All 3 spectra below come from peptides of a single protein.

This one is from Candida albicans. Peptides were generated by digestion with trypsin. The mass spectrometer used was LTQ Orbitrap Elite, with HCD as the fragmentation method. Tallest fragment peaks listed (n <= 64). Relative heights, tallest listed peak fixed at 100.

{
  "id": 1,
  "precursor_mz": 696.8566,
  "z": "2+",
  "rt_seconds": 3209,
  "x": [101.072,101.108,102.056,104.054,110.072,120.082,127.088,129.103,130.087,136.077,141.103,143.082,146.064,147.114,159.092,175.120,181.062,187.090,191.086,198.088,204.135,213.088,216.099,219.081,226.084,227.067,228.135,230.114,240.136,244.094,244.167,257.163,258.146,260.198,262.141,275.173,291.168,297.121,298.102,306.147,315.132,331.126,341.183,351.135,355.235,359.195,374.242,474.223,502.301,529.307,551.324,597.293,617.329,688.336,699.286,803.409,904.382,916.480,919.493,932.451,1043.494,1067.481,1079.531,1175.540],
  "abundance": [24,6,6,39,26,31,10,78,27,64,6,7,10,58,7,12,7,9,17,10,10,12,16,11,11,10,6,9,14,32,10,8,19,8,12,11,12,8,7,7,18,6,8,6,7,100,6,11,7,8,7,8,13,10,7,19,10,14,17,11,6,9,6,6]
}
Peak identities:
101.11  a1
102.06  Imm-E
120.08  Imm-F
129.10  y1-H2O
130.09  y1-NH3
147.11  y1
204.14  y2
240.14  b2-H2O
258.15  b2
291.17  y3
341.18  b3-H2O
359.20  b3
474.22  b4
551.32  y5
919.49  y9
Candidates, best first: {"KETDPDGVFLSGK": 0.99}
Apparently also in the isolation window: MSDQEWDQVQK/2 at m/z 697.31, with b2 219.08, y2 275.17, y3 374.24, y4 502.30, y5 617.33, y6 803.41, y7 932.45, y9 1175.54

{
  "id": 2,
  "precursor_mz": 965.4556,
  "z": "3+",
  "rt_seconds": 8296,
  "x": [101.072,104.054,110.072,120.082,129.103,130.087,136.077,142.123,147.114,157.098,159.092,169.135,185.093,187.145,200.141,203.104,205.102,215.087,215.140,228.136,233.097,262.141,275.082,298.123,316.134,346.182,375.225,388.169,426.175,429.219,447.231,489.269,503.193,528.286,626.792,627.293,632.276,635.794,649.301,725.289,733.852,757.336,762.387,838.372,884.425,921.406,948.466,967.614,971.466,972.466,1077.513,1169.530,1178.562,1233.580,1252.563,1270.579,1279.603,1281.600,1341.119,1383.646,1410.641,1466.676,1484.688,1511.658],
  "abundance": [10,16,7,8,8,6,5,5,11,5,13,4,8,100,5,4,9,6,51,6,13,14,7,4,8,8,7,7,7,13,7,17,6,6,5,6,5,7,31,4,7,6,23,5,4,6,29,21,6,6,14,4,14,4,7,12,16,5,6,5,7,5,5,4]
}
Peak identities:
104.05  Imm-M
110.07  Imm-H
129.10  y1-H2O
130.09  y1-NH3
147.11  y1
157.10  VG internal
159.09  Imm-W
185.09  SP internal
187.15  a2
200.14  NL-CO internal
203.10  TT internal
205.10  MT-CO internal
215.09  MT-H2O internal
215.14  b2
228.14  NL internal
233.10  MT internal
262.14  y2
275.08  C(+57.02)N internal
346.18  b3
375.23  y3
388.17  LC(+57.02)N internal
429.22  b4-H2O
447.23  b4
489.27  y4
503.19  C(+57.02)NLD internal
528.29  b5-H2O
626.79  b13-H2O^2
627.29  b13-H2O^2 iso1
632.28  y5-NH3
635.79  b13^2
649.30  y5
733.85  b15-H2O^2
762.39  y6
884.43  b9
948.47  y7
971.47  b10
972.47  b10 iso1
1077.51  y8
1178.56  y9
1252.56  b13-H2O
1270.58  b13
1279.60  y10
1383.65  b14
1410.64  y11
Candidates, best first: {"TIMTVGSGHSPSDLTMTTEWLC(+57.02)NLDK": 0.99}

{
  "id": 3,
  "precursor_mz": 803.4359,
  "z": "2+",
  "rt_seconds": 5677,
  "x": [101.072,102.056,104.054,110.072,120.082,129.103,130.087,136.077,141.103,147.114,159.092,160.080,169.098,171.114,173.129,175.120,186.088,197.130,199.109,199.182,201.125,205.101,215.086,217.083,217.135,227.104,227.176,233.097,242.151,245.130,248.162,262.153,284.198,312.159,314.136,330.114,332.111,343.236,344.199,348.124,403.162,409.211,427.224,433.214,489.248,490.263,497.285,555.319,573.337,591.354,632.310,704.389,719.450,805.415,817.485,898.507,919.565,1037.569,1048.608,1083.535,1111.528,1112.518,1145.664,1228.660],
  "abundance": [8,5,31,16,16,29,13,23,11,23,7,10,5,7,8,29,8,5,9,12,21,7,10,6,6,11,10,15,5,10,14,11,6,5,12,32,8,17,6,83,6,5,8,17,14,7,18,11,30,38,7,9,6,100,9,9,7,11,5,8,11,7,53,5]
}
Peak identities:
102.06  Imm-E
104.05  Imm-M
120.08  Imm-F
129.10  y1-H2O
130.09  y1-NH3
147.11  y1
205.10  a2
215.09  b2-H2O
233.10  b2
248.16  y2
314.14  PES internal
330.11  b3-H2O
344.20  PFV internal
348.12  b3
427.22  TDIP internal
555.32  PESLK internal
573.34  y10^2
591.35  y5
719.45  y6
919.57  y8
1048.61  y9
1145.66  y10
Candidates, best first: {"MTDIPESLKPFVTK": 0.99}

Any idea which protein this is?
D-arabinono-1,4-lactone oxidase (ALO1, O93852).

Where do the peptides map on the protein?
MTDIPESLKPFVTK (1-14), TIMTVGSGHSPSDLTMTTEWLCNLDK (54-79), KETDPDGVFLSGK (534-546).

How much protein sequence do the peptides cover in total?
53 of 557 residues; coverage 10%.